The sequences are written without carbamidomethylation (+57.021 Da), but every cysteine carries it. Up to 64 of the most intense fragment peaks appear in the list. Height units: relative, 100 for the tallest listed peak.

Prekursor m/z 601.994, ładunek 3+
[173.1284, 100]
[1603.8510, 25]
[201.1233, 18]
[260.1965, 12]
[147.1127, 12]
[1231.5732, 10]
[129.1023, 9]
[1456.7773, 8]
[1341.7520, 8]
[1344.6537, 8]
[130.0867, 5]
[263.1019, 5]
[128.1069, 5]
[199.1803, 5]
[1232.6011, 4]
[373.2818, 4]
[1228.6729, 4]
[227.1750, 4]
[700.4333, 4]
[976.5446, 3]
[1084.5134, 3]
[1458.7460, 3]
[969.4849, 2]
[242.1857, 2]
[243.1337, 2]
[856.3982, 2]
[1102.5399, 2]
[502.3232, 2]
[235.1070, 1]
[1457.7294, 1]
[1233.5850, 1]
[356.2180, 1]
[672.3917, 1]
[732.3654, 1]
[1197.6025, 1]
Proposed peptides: {"SIFDIAREPCIEILK": "confident"}
PTMs: only the fixed ones
Calculated monoisotopic mass: 1802.9601 Da
Matched intensity: 81%
From protein: Acetoacetyl-CoA thiolase or ketoacyl-CoA thiolase (NVIE_004940, A0A060HD78)
Protein positions: 21-35
Measured neutral mass: 1802.960 Da
Peak labels: y1 (147.1127); y2 (260.1965); y3 (373.2818); y4 (502.3232); y10 (1228.6729); y11 (1341.7520); y12 (1456.7773); y13 (1603.8510); b2 (201.1233); y1-H2O (129.1023); y1-NH3 (130.0867); y2-H2O (242.1857); a2 (173.1284); IL-CO internal (199.1803); IL internal (227.1750); FD-CO internal (235.1070); IE internal (243.1337); FD internal (263.1019); IEI internal (356.2180)

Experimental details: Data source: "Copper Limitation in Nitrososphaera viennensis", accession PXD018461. Species sampled: Nitrososphaera viennensis EN76. Experimental condition: strain: EN76; material: cells; treatment: copper limitation (TETA chelator); time: 13 days; extract: TRIzol protein extract. Enzymatic digestion was performed using trypsin. The spectra were recorded on Q Exactive Plus. The peak lists were processed by MaxQuant, which moves fragments of known charge to their 1+ m/z.